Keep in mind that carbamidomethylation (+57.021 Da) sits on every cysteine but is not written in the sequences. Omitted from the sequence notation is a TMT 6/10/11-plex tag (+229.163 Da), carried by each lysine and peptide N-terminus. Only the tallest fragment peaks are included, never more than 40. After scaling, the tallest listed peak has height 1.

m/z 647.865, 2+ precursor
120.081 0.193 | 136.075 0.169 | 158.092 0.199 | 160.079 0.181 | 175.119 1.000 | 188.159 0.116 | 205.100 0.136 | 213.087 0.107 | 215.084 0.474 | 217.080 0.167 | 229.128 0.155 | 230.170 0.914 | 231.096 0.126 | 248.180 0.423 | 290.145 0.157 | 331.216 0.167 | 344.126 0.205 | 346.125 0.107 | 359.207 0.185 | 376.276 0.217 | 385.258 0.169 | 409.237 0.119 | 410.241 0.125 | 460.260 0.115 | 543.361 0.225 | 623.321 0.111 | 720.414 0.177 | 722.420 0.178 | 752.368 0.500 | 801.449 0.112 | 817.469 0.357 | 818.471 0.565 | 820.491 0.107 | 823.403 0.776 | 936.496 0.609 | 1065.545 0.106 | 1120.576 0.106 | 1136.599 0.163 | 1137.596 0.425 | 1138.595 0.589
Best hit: ETYEALLAR - 99%
Mods: only the fixed ones | Bond coverage: 7 of 8 | From protein: Structural maintenance of chromosomes protein 2 (SMC2, O95347) | Location: 494-502 | Precursor neutral mass: 1293.715 Da
Fragment assignments:
ion	m/z
Imm-Y	136.075
y1-17	158.092
y1	175.119
y2-17	229.128
tag ion	230.170
a1	331.216
b1	359.207
y7-18(2+)	409.237
b2	460.260
y5	543.361
b3	623.321
b4	752.368
b5	823.403
b6	936.496

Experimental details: Sample origin: Homo sapiens. Sample conditions: strain: SaOS-2; material: osteosarcoma cells; tmt mix: MST4 overexpression and empty vector control, three replicates each. The protein sample was treated with trypsin for digestion. Instrument = Orbitrap Fusion; fragmentation = HCD.